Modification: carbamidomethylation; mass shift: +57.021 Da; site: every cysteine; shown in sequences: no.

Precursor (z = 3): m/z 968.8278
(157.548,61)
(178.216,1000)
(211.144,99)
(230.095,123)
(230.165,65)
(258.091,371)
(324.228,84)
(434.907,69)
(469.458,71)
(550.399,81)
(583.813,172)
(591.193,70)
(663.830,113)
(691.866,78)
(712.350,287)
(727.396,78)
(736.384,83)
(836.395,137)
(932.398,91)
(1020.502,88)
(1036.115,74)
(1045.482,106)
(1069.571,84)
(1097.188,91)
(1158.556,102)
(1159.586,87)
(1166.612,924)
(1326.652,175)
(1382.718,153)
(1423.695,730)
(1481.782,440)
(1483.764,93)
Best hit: LPILLK(+114.04)GTSDDDVPCPGYLFEEIAK (highly likely)
Calculated monoisotopic mass: 2903.4627 Da
Mass error: -0.4 ppm
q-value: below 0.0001
From protein: AP-4 complex accessory subunit Tepsin (TEPSIN, Q96N21)
Position in protein: 17-41
Observed mass: 2903.462 Da
Matched peaks:
(157.548,61) ?
(178.216,1000) ?
(211.144,99) b2
(230.095,123) internal PC-CO
(230.165,65) ?
(258.091,371) internal PC
(324.228,84) b3
(434.907,69) ?
(469.458,71) ?
(550.399,81) b5
(583.813,172) y10²⁺
(591.193,70) ?
(663.830,113) y11²⁺
(691.866,78) b12²⁺
(712.350,287) y12²⁺
(727.396,78) ?
(736.384,83) y6
(836.395,137) ?
(932.398,91) ?
(1020.502,88) ?
(1036.115,74) ?
(1045.482,106) ?
(1069.571,84) y9
(1097.188,91) ?
(1158.556,102) ?
(1159.586,87) ?
(1166.612,924) y10
(1326.652,175) y11
(1382.718,153) b12
(1423.695,730) y12
(1481.782,440) b13
(1483.764,93) ?

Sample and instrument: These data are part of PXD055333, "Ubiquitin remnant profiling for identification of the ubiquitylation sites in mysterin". This sample is of Homo sapiens origin. Proteins were digested with trypsin. Instrument: Orbitrap Fusion Lumos (fragmentation by HCD).